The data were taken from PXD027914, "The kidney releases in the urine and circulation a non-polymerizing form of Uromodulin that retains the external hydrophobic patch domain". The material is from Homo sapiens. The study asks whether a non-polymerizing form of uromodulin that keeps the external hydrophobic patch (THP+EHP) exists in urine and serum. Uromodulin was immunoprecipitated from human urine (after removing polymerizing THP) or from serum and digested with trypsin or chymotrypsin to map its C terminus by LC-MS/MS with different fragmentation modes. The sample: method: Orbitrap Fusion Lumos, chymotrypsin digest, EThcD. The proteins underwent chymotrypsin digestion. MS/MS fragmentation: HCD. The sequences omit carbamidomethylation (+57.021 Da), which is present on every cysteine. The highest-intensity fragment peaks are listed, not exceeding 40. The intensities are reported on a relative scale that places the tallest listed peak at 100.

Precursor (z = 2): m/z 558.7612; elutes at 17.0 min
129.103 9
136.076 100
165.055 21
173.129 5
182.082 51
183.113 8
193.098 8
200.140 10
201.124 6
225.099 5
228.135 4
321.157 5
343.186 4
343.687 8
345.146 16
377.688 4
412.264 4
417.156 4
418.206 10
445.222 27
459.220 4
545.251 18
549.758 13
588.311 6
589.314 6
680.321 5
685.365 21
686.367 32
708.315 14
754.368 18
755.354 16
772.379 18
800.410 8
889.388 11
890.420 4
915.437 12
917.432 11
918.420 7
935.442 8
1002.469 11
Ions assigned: 182.082 y1, 345.146 y2, 889.388 y8, 228.135 b2, 772.379 b8, 935.442 b9, 321.157 b6-NH3++, 754.368 b8-H2O, 755.354 b8-NH3, 377.688 b8-H2O++, 917.432 b9-H2O, 918.420 b9-NH3, 459.220 b9-H2O++, 200.140 a2, 549.758 p-H2O++, 136.076 immonium Y
Leading candidate: QVKACAGGYY (medium)
Measured neutral mass: 1115.508 Da